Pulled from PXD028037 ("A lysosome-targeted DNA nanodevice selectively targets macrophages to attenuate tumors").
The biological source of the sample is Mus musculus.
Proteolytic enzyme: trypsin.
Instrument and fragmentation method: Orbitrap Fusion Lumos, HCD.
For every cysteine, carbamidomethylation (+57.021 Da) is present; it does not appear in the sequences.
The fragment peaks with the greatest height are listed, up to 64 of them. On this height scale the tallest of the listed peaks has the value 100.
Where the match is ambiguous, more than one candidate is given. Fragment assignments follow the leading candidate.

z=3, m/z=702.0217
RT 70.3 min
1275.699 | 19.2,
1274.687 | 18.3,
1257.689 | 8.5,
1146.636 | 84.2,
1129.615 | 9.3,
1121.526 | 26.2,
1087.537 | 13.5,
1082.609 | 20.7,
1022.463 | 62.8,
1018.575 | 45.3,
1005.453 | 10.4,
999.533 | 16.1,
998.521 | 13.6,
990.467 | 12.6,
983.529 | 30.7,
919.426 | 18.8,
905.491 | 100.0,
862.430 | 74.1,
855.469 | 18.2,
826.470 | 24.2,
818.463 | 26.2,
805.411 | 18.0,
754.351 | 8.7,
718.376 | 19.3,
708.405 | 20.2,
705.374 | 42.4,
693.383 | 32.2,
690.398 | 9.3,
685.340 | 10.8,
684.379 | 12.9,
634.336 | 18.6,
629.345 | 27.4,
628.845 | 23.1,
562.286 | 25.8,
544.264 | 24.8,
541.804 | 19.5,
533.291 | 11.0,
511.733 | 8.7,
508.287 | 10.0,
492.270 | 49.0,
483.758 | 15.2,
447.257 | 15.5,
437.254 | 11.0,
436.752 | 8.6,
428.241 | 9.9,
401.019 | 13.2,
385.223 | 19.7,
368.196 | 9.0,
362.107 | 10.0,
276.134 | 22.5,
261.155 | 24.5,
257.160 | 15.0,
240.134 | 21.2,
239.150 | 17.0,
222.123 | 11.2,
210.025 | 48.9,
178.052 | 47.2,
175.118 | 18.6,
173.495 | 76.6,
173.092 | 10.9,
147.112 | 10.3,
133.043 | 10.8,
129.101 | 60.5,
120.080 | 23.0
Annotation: 147.112 y1 +K | 261.155 y2 +N | 447.257 y4 +SV | 562.286 y5 +D | 718.376 y7 +GV | 805.411 y8 +S | 862.430 y9 +G | 1022.463 y10 +C | 511.733 y10²⁺ | 1121.526 y11 +V | 508.287 b4 | 708.405 b6 +TV | 855.469 b7 +F | 428.241 b7²⁺ | 983.529 b8 +Q | 492.270 b8²⁺ | 1082.609 b9 +V | 541.804 b9²⁺ | 129.101 y1-H2O | 544.264 y5-H2O | 690.398 b6-H2O | 483.758 b8-NH3²⁺ | 533.291 b9-NH3²⁺ | 685.340 b12-NH3²⁺ | 120.080 Imm-F | 133.043 Imm-C(cam)
Likeliest peptide: KIEHTVFQVCGSGVDSVNK
ID confidence: high
PTMs: only the fixed ones; Elemental formula: C90H146N26O30S; Calculated mass: 2103.0419 Da; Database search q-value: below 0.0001; Protein match: Protein mono-ADP-ribosyltransferase PARP14 (Parp14, Q2EMV9); Protein positions: 1439-1457; Organism: Mus musculus; Stretches of unproven order: K1-H4, T5-V6, G13-V14, S16-V17